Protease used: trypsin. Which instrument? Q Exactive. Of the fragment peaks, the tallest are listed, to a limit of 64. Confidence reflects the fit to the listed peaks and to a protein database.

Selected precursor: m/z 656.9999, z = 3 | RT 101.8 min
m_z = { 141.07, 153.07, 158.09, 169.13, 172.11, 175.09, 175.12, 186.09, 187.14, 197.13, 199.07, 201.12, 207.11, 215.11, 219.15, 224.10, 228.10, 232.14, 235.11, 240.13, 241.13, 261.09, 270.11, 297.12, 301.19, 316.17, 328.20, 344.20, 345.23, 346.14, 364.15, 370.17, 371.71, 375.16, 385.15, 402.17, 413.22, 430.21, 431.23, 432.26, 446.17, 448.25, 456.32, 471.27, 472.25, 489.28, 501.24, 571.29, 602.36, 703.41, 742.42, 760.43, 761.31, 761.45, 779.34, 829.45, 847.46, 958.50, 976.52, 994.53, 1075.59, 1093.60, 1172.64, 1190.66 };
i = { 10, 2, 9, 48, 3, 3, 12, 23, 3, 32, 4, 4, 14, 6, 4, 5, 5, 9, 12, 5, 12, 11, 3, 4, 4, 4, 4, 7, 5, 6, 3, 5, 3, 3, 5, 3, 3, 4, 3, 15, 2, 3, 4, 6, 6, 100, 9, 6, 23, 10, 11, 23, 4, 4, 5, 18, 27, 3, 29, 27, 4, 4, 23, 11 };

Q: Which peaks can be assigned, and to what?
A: 158.09 [a3+]; 169.13 [int(VP-CO)]; 175.12 [y1+]; 186.09 [b3+]; 197.13 [int(VP)]; 201.12 [int(SL)]; 207.11 [int(SF-CO)]; 215.11 [y2-NH3+]; 232.14 [y2+]; 235.11 [int(SF)]; 261.09 [int(ME)]; 328.20 [y3-NH3+]; 344.20 [int(FVP)]; 345.23 [y3+]; 346.14 [int(ESF-H2O)]; 364.15 [int(ESF)]; 371.71 [y8-H2O++]; 431.23 [int(SFVP)]; 432.26 [y4+]; 446.17 [b5+]; 471.27 [y5-H2O+]; 472.25 [y5-NH3+]; 489.28 [y5+]; 602.36 [y6+]; 703.41 [y7+]; 742.42 [y8-H2O+]; 760.43 [y8+]; 779.34 [b8+]; 829.45 [y9-H2O+]; 847.46 [y9+]; 976.52 [y10-H2O+]; 994.53 [y10+]; 1075.59 [y11-H2O+]; 1093.60 [y11+]; 1172.64 [y12-H2O+]; 1190.66 [y12+]

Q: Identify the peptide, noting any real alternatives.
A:
- GGAMESFVPVFSGTLGSLGR: firm, 99%

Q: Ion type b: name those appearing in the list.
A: b3, b5 and b8.

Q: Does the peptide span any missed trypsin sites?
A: None.

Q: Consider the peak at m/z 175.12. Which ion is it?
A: The ion y1+ accounts for m/z 175.12: the last residue (R), charge 1+.

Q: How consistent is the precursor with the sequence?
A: With a calculated m/z of 656.9998, the error comes to +0.2 ppm.